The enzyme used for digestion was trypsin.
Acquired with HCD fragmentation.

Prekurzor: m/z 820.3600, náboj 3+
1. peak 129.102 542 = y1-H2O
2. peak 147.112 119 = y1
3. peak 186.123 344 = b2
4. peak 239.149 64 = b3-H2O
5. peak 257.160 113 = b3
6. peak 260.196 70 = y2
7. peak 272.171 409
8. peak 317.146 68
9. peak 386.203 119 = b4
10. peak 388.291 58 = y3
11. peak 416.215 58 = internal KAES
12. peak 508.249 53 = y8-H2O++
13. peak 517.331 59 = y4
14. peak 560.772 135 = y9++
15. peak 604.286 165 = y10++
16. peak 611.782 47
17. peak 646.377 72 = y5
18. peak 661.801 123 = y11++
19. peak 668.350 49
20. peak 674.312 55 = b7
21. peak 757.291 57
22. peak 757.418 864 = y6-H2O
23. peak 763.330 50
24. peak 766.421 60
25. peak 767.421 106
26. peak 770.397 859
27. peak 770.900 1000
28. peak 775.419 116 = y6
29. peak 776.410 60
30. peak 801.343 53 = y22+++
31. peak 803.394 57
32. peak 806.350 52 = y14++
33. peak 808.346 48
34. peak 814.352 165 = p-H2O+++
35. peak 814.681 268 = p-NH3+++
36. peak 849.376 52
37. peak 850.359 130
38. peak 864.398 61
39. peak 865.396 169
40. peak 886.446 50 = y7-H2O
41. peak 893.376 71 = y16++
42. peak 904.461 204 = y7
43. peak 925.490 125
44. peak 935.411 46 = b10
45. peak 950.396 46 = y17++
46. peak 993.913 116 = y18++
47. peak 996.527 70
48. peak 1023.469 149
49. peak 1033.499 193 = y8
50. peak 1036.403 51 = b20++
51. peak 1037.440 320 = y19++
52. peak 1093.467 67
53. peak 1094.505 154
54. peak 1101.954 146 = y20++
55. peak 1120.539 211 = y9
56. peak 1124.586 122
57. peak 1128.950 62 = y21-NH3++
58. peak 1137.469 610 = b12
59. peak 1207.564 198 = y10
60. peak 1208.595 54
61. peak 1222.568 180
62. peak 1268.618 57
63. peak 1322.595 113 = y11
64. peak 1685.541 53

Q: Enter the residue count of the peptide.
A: 23 residues long.

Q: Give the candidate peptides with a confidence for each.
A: {"GKAESSNSSSSDDSSEEEEEKLK": "confident"}